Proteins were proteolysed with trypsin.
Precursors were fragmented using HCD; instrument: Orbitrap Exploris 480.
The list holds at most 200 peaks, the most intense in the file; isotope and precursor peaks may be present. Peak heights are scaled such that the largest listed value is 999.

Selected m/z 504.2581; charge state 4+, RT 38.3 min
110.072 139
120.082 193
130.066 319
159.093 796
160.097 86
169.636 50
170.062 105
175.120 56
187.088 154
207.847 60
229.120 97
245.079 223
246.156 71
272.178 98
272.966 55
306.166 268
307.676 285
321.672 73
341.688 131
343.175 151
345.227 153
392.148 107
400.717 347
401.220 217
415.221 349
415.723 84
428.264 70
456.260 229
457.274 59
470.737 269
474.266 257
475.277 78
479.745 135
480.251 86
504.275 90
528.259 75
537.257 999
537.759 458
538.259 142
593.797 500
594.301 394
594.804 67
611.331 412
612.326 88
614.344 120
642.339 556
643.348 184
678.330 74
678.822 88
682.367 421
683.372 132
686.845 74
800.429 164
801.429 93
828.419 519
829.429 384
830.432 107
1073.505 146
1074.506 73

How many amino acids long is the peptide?
16 amino acid residues.

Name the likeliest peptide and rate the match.
ADRIWWIDEFAHEVAR
Est. probability: 99%

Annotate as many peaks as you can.
175.120 (y(1)), 246.156 (y(2)), 345.227 (y(3)), 474.266 (y(4)), 611.331 (y(5)), 306.166 (y(5)²⁺), 682.367 (y(6)), 341.688 (y(6)²⁺), 415.221 (y(7)²⁺), 479.745 (y(8)²⁺), 1073.505 (y(9)), 537.257 (y(9)²⁺), 593.797 (y(10)²⁺), 686.845 (y(11)²⁺), 343.175 (b(3)), 456.260 (b(4)), 642.339 (b(5)), 321.672 (b(5)²⁺), 828.419 (b(6)), 229.120 (y(4)-NH3²⁺), 470.737 (y(8)-H2O²⁺), 528.259 (y(9)-H2O²⁺), 678.330 (y(11)-NH3²⁺), 428.264 (a(4)), 614.344 (a(5)), 800.429 (a(6)), 245.079 (int DE), 392.148 (int DEF), 110.072 (imm(H)), 120.082 (imm(F)), 159.093 (imm(W)), 160.097 (imm(W)+i), 415.723 (y(7)²⁺+i), 480.251 (y(8)²⁺+i), 537.759 (y(9)²⁺+i), 538.259 (y(9)²⁺+2i), 594.301 (y(10)²⁺+i), 594.804 (y(10)²⁺+2i), 643.348 (b(5)+i), 683.372 (y(6)+i), 801.429 (a(6)+i), 829.429 (b(6)+i), 830.432 (b(6)+2i), 1074.506 (y(9)+i)

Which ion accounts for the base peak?
At m/z 537.257 the ion is y(9)²⁺, which denotes the last 9 residues (DEFAHEVAR), charge 2+.

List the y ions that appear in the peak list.
y1, y2, y3, y4, y5, y6, y7, y8, y9, y10 and y11.

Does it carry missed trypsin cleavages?
Yes, 1: after R3.

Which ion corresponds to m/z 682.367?
That's y(6) at m/z 682.367, in other words the last 6 residues (AHEVAR), charge 1+.